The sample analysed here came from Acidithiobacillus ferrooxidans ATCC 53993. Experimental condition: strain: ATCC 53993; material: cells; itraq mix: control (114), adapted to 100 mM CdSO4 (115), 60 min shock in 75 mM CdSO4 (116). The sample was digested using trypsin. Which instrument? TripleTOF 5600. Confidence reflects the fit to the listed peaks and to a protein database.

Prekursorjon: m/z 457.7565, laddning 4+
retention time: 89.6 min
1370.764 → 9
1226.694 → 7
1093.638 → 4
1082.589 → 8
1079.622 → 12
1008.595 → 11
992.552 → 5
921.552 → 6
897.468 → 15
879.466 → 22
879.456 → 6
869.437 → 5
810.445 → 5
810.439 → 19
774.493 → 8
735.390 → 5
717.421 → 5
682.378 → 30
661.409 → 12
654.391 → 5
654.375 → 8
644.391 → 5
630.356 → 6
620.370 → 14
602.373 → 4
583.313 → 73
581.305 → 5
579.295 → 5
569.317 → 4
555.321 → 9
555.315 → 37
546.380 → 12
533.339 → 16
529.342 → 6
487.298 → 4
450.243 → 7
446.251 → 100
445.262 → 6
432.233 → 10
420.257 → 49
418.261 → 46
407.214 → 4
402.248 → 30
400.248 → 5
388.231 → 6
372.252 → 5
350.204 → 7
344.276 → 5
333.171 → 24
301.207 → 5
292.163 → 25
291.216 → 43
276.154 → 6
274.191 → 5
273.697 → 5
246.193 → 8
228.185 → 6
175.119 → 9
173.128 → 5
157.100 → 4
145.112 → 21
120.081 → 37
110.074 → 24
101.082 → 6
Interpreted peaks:
| m/z | ion |
|---|---|
| 291.216 | y1 +K[+144.1021] |
| 420.257 | y2 +E |
| 533.339 | y3 +I |
| 620.370 | y4 +S |
| 717.421 | y5 +P |
| 276.154 | b1 +[+144.1021]-M |
| 333.171 | b2 +G |
| 446.251 | b3 +I |
| 583.313 | b4 +H |
| 292.163 | b4++ |
| 682.378 | b5 +V |
| 810.439 | b6 +Q |
| 897.468 | b7 +S |
| 274.191 | y1-NH3 |
| 402.248 | y2-H2O |
| 879.466 | b7-H2O |
| 992.552 | b8-H2O |
| 418.261 | a3 |
| 555.315 | a4 |
| 654.391 | a5 |
| 110.074 | Imm-H |
Interpretation: [+144.1021]-MGIHVQSLTPSIEK[+144.1021] (confidence 99%)
Modifications: an iTRAQ 4-plex tag on the N-terminus and an iTRAQ 4-plex tag on K14
Formula: C75[13C]6H138N20[15N]2O23S
Monoisotopic mass: 1827.0168 Da
Error: -10.9 ppm
Backbone bonds with an ion: 12 of 13
Protein: Probable periplasmic serine endoprotease DegP-like (DN052_10560, A0A2W1KEG6)
Residues: 417-430
Taxon: Acidithiobacillus ferrooxidans
Measured neutral mass: 1826.997 Da
Probable second peptide in the scan: [+144.1021]-FASFIDK[+144.1021]VR (3+, m/z 457.60): y1 175.119, b3 450.243, y3 546.380, y4 661.409, y5 774.493, y7 1008.595, y8 1079.622